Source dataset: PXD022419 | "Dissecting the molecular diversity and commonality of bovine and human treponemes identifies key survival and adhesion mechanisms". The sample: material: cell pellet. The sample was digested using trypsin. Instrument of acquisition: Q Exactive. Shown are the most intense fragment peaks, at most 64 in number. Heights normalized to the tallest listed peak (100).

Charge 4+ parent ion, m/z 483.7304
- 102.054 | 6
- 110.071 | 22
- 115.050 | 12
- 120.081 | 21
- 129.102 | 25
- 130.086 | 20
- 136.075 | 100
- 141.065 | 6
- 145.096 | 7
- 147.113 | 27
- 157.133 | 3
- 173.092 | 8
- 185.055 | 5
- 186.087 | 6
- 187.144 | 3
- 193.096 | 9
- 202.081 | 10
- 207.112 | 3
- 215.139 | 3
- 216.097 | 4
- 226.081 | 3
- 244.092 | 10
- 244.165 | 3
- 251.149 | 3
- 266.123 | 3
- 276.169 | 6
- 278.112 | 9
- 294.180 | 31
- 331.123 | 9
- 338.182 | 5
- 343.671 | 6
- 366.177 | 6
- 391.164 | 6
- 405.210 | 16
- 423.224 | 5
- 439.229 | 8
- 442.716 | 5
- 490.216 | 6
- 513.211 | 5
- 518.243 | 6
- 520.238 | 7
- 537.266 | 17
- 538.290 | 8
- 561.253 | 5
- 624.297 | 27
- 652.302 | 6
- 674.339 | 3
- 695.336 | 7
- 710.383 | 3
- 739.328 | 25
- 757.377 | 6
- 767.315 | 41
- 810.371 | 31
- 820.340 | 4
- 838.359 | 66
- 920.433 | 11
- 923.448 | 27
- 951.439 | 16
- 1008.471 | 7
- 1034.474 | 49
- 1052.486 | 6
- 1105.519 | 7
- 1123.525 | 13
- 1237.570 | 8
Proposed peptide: GGYASHGHAITANASNEFK
Conf.: secure, 99%
Modifications: none | Monoisotopic mass: 1930.8922 Da | Error: +0.2 ppm | Share of listed intensity explained: 81% | Backbone bonds with an ion: 13 of 18 | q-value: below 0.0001 | Observed mass: 1930.892 Da
Fragment matches: [(136.075, "immonium Y"), (838.359, "b9"), (1034.474, "b11-H2O"), (767.315, "b8"), (294.180, "y2"), (147.113, "y1"), (624.297, "y5"), (923.448, "a10"), (129.102, "y1-H2O"), (739.328, "a8"), (110.071, "immonium H"), (120.081, "immonium F"), (130.086, "y1-NH3"), (537.266, "y4"), (951.439, "b10"), (405.210, "y3-H2O"), (1123.525, "b12"), (115.050, "b2"), (202.081, "internal SN"), (244.092, "internal NE"), (331.123, "internal SNE"), (278.112, "b3"), (1237.570, "b13"), (173.092, "internal TA"), (695.336, "y6"), (520.238, "y4-NH3"), (145.096, "internal TA-CO"), (1105.519, "b12-H2O"), (1052.486, "b11"), (186.087, "internal AN"), (102.054, "immonium E"), (276.169, "y2-H2O"), (423.224, "y3"), (216.097, "internal NE-CO"), (820.340, "b9-H2O"), (187.144, "internal IT-CO"), (266.123, "internal GHA"), (226.081, "internal NE-H2O"), (215.139, "internal IT")]